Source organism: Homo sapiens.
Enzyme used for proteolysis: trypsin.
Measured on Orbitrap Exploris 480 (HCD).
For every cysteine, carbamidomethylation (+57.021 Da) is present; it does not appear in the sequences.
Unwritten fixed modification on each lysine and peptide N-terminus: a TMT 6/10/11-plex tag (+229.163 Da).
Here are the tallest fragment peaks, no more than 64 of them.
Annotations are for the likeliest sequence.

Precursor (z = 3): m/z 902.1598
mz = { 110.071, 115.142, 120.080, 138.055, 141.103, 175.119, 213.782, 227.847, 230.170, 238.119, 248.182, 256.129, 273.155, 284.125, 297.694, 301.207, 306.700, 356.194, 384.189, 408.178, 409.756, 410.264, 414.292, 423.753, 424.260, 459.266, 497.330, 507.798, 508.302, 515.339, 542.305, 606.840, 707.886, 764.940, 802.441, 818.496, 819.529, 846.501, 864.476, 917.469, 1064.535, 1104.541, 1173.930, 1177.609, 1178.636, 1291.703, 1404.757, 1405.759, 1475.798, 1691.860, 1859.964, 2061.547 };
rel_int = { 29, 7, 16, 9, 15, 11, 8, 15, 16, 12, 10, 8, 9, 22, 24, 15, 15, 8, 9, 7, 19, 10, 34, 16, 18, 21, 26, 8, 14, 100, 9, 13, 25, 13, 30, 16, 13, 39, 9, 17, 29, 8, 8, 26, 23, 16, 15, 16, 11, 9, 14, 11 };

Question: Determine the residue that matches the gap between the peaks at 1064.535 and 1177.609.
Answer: A difference of 113.074 is observed; it matches leucine or isoleucine (L/I), residue mass 113.084.

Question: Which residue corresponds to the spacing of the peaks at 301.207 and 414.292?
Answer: A gap of 113.085 fits leucine or isoleucine (L/I), residue mass 113.084.

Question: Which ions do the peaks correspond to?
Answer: 110.071 -> imm(H) | 120.080 -> imm(F) | 175.119 -> y1 | 230.170 -> whole tag | 238.119 -> int PAS-18 | 256.129 -> int PAS | 301.207 -> b1 | 384.189 -> int PASQ | 414.292 -> b2 | 423.753 -> b6(2+) | 459.266 -> y4 | 497.330 -> b3-18 | 507.798 -> b8(2+) | 515.339 -> b3 | 542.305 -> b9-18(2+) | 707.886 -> b12(2+) | 802.441 -> y7 | 846.501 -> b6 | 917.469 -> y8 | 1064.535 -> y9 | 1177.609 -> y10 | 1404.757 -> y12 | 1405.759 -> y12 iso1 | 1475.798 -> y13

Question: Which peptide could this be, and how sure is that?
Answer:
#1 AITPPHPASQANIIFDITEGNLR (prob. 0.99)

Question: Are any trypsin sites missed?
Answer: No site was missed.

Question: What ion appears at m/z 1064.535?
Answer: m/z 1064.535 is due to y9, that is, the last 9 residues (FDITEGNLR), charge 1+.

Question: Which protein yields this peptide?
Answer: Fibulin-1 (FBLN1, P23142), residues 620 to 642.

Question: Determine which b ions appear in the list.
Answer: b1, b2, b3, b6, b8 and b12.